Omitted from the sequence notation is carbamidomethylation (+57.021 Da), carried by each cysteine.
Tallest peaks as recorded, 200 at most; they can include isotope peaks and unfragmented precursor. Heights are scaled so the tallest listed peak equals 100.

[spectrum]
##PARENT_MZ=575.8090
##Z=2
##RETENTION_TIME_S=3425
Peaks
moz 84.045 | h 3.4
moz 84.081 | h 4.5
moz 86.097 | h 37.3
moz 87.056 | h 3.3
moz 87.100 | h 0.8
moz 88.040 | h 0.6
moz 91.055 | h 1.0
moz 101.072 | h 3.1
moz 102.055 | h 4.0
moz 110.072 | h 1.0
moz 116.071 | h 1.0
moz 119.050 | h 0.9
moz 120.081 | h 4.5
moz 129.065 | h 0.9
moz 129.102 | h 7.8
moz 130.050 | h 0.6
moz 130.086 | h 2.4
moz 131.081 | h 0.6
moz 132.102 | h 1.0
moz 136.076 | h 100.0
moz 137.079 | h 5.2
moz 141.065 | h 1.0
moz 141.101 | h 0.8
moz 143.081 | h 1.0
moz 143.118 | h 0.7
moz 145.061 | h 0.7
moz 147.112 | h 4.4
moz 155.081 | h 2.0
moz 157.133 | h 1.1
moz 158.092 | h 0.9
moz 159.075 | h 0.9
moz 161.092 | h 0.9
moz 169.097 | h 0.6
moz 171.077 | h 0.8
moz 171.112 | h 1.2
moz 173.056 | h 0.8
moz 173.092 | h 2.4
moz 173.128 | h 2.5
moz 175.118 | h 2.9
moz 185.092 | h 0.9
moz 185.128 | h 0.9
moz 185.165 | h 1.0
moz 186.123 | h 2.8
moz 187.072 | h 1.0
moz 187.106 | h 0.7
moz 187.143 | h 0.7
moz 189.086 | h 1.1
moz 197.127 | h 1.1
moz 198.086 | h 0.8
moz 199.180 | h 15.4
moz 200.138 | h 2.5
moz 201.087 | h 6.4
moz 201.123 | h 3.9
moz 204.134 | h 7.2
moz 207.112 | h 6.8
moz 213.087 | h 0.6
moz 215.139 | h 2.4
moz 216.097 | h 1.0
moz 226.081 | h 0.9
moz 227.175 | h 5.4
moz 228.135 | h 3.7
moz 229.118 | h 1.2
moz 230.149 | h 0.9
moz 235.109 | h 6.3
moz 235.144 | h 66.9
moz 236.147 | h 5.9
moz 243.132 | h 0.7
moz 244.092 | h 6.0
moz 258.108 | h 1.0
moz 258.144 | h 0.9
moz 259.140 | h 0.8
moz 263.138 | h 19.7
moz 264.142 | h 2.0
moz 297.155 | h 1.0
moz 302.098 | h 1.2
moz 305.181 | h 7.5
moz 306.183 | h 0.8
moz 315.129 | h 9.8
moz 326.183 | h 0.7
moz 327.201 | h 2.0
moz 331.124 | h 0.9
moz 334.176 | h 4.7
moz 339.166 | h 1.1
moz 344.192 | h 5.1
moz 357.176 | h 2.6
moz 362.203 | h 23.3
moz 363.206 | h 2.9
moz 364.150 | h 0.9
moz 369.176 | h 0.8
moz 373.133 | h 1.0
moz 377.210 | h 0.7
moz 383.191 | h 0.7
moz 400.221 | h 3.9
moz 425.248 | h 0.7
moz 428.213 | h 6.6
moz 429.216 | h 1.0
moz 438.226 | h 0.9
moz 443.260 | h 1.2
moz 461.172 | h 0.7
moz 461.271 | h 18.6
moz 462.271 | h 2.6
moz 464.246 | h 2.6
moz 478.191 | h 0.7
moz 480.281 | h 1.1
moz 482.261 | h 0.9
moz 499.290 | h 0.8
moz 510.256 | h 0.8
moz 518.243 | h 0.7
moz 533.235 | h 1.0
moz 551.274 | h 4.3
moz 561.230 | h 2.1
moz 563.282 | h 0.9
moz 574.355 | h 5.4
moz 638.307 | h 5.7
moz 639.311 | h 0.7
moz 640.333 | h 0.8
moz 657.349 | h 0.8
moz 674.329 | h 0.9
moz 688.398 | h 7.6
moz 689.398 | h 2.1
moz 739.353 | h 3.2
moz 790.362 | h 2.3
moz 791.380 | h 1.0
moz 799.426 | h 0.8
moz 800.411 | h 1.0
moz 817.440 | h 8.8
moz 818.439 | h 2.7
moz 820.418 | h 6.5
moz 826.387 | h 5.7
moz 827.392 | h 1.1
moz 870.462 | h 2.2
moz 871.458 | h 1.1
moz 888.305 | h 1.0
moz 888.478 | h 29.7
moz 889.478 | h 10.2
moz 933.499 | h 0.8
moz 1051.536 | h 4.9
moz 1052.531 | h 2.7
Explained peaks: y1 +K = 147.112; y2 +G = 204.134; y3 +T = 305.181; y4 +G = 362.203; y5 +V = 461.271; y7 +NI = 688.398; y8 +E = 817.440; y9 +A = 888.478; y10 +Y = 1051.536; b2 +VY = 263.138; b3 +A = 334.176; y1-H2O = 129.102; y1-NH3 = 130.086; y2-H2O = 186.123; y2-NH3 = 187.106; y4-H2O = 344.192; y5-H2O = 443.260; y8-H2O = 799.426; y8-NH3 = 800.411; y8-H2O 2+ = 400.221; y9-H2O = 870.462; a2 = 235.144; GT-CO internal = 131.081; GT-H2O internal = 141.065; GT internal = 159.075; AE-CO internal = 173.092; GTG-H2O internal = 198.086; NI-CO internal = 200.138; AE internal = 201.087; YA-CO internal = 207.112; GTG internal = 216.097; EN-H2O internal = 226.081; NI internal = 228.135; YA internal = 235.109; EN internal = 244.092; VGT internal = 258.144; AEN internal = 315.129; NIV internal = 327.201; ENI-H2O internal = 339.166; ENI internal = 357.176; YAE internal = 364.150; AENI internal = 428.213; YAEN internal = 478.191; Imm-E-H2O = 84.045; Imm-K-NH3 = 84.081; Imm-L/I = 86.097; Imm-N = 87.056; Imm-E = 102.055; Imm-Y = 136.076; Imm-L/I M+1 = 87.100; Imm-Y M+1 = 137.079; a2 M+1 = 236.147; b2 M+1 = 264.142; y3 M+1 = 306.183; y4 M+1 = 363.206; AENI internal M+1 = 429.216; y5 M+1 = 462.271; y7 M+1 = 689.398; y8 M+1 = 818.439; y9-H2O M+1 = 871.458; y9 M+1 = 889.478; y10 M+1 = 1052.531
Shortlist:
  VYAENIVGTGK	99%
PTMs: none
Theoretical neutral mass: 1149.6030 Da
Share of listed intensity explained: 79%
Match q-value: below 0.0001
Residues the ladder does not order: N5-I6
Likely interfering peptide: LLDGEATTVSTSSSTTR, 3+, precursor 575.96. Ions: y1 = 175.118; b2 = 227.175; y4 = 464.246; y5 = 551.274; y6 = 638.307; y7 = 739.353; y8 = 826.387

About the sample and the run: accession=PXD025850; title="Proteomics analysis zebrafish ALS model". Source species: Danio rerio. The protease here was trypsin. For these measurements the instrument was Q Exactive.